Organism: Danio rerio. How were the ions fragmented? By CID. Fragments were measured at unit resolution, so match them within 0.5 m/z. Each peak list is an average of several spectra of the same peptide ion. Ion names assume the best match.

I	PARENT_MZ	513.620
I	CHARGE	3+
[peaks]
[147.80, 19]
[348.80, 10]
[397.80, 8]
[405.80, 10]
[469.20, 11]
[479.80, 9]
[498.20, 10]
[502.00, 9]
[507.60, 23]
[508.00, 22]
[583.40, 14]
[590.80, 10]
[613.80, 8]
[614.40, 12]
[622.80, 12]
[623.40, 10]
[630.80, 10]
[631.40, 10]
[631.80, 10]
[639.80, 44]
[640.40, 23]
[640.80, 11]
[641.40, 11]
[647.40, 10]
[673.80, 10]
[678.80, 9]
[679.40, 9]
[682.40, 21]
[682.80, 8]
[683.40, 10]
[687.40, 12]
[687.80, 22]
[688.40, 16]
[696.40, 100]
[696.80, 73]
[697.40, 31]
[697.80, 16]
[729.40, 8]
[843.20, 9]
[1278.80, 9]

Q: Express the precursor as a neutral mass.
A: M = (m/z − 1.00728) × 3 = 1537.838 Da.

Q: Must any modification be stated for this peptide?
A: None to report.

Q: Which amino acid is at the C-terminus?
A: Residue: glutamate (E).

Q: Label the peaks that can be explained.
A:
ion	m/z
y4+	469.20
y6+	729.40
y7+	843.20
b5+	583.40
b6++	348.80
b7++	405.80
b11++	622.80
b12++	696.80
b11-H2O++	613.80
b12-H2O++	687.40
parent-H2O+++	507.60

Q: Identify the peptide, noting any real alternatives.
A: {"LKEIVLNFLSSFE": 0.99}

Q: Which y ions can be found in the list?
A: y4, y6 and y7.

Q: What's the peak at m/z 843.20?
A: The signal at m/z 843.20 corresponds to y7+, namely the last 7 residues (NFLSSFE), charge 1+.